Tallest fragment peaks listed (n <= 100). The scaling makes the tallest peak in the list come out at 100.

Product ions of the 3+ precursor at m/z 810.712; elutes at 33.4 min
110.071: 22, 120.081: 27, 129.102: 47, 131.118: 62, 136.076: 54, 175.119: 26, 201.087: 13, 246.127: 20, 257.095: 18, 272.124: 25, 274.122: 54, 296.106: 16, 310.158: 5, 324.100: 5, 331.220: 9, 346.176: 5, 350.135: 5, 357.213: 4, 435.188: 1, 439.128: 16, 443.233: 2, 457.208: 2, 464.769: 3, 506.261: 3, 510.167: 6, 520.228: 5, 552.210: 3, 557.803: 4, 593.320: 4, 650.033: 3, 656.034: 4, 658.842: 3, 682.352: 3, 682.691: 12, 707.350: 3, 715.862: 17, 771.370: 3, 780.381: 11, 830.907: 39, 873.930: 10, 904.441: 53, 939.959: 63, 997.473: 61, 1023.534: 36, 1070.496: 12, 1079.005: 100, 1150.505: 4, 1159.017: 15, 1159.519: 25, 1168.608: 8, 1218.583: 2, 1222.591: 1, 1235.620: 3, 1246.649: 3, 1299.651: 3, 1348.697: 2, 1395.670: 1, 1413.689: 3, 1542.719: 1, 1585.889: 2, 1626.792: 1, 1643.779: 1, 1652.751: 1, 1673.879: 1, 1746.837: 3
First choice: LC[+57.0215]YDAFTENMAGENQLLERR
Probability correct: 99%
Modifications: carbamidomethylation on C2
Formula: C102H160N30O35S2
Calculated monoisotopic mass: 2429.1104 Da
Cleavages seen: 14 of 19
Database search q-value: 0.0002
Source protein: DNA-dependent protein kinase catalytic subunit (PRKDC, P78527)
Stretches of unproven order: G12-E13, N14-E18
Matched peaks: 1079.01 (y(18) 2+), 939.96 (y(16) 2+), 997.47 (y(17) 2+), 136.08 (immonium Y), 274.12 (b(2)), 904.44 (y(15) 2+), 830.91 (y(14) 2+), 120.08 (immonium F), 175.12 (y(1)), 1159.52 (y(19) 2+ isotope), 246.13 (a(2)), 715.86 (y(12) 2+), 296.11 (internal-C[+57.0215]Y-CO), 439.13 (internal-C[+57.0215]YD), 1159.02 (y(19) 2+), 1070.50 (y(18)-NH3 2+), 780.38 (y(13) 2+), 331.22 (y(2)), 1168.61 (y(10)-NH3), 510.17 (internal-C[+57.0215]YDA), 350.14 (internal-YDA), 324.10 (internal-C[+57.0215]Y), 1150.51 (y(19)-NH3 2+), 557.80 (y(9) 2+), 593.32 (y(10) 2+), 658.84 (y(11) 2+), 552.21 (b(4)), 771.37 (y(13)-H2O 2+), 1413.69 (y(12)-NH3), 707.35 (y(12)-NH3 2+), 1299.65 (y(11)-NH3), 464.77 (y(7) 2+), 443.23 (y(3)-NH3), 1542.72 (y(13)-NH3), 1643.78 (y(14)-NH3), 435.19 (internal-DAFT)

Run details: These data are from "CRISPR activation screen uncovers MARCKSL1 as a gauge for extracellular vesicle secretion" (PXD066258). Source organism: Homo sapiens. Proteins were subjected to digestion with trypsin. Dissociation method: HCD.